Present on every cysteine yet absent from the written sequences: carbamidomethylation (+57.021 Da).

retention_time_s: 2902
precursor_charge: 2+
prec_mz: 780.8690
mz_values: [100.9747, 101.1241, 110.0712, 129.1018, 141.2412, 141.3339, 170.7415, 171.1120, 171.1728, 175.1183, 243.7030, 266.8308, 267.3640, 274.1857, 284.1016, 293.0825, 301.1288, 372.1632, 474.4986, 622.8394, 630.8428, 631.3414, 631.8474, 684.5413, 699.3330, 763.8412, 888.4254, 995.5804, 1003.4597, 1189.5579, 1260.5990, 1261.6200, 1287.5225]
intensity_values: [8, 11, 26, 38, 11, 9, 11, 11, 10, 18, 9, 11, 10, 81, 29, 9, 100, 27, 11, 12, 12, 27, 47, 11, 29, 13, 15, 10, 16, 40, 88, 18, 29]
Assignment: YHASVDQEEIDVR (very high)
Modifications: none; Molecular formula: C66H101N19O25; Cleavages seen: 8 of 12; Observed mass: 1559.723 Da; Order not shown by the fragments: S4-V5, Q7-E8, E9-D11
Fragment matches:
| m/z | ion |
|---|---|
| 110.0712 | imm. H |
| 175.1183 | y1 |
| 274.1857 | y2 |
| 301.1288 | b2 |
| 372.1632 | b3 |
| 631.3414 | y5 |
| 699.3330 | y12^2 |
| 888.4254 | y7 |
| 1003.4597 | y8 |
| 1189.5579 | y10 |
| 1260.5990 | y11 |
| 1287.5225 | b11 |

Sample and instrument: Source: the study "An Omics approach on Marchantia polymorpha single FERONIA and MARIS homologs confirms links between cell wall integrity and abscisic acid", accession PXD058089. Sample: Marchantia polymorpha. Experimental condition: run type: fraction series; material: thallus with rhizoids; pooled conditions: Tak-1, Tak-2, Mpfer-1, Mpmri-1; extract: strong cation exchange fractionation; fraction: SCX fraction 8. Proteins were subjected to digestion with trypsin. Fragmentation by HCD; spectra measured on Q Exactive Plus.